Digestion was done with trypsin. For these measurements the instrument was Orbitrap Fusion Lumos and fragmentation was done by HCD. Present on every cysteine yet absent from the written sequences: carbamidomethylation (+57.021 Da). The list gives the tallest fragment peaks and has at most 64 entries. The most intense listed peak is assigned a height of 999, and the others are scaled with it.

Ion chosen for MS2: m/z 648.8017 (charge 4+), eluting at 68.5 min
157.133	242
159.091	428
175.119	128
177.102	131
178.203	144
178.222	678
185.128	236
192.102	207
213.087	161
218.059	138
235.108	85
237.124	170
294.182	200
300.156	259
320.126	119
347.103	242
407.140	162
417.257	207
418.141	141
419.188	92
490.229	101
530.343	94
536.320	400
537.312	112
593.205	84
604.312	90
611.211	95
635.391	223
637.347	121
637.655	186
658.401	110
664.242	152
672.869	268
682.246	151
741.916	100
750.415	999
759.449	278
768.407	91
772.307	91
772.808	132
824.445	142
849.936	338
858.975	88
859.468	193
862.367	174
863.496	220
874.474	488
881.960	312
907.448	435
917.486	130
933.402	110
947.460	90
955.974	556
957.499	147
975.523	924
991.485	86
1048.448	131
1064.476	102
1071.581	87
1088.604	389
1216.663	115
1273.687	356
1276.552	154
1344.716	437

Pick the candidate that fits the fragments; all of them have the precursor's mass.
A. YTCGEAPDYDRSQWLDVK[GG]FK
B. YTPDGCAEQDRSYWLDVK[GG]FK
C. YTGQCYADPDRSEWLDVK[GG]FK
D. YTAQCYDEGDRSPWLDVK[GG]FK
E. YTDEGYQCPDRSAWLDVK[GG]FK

A

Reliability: almost certain
Matched peaks: 750.415: y5, 955.974: y14++, 907.448: y13++, 159.091: immonium W, 536.320: y3, 849.936: y12++, 347.103: int. CGE, 635.391: y4, 863.496: y6, 294.182: y2, 637.655: y14+++, 237.124: a2, 407.140: b3-H2O, 664.242: b6-H2O, 682.246: b6, 418.141: int. CGEA, 772.808: b13++ iso1, 611.211: b5, 768.407: y11++, 772.307: b13++, 947.460: y14-NH3++, 604.312: int. DVK[GG]F, 991.485: y15++, 593.205: b5-H2O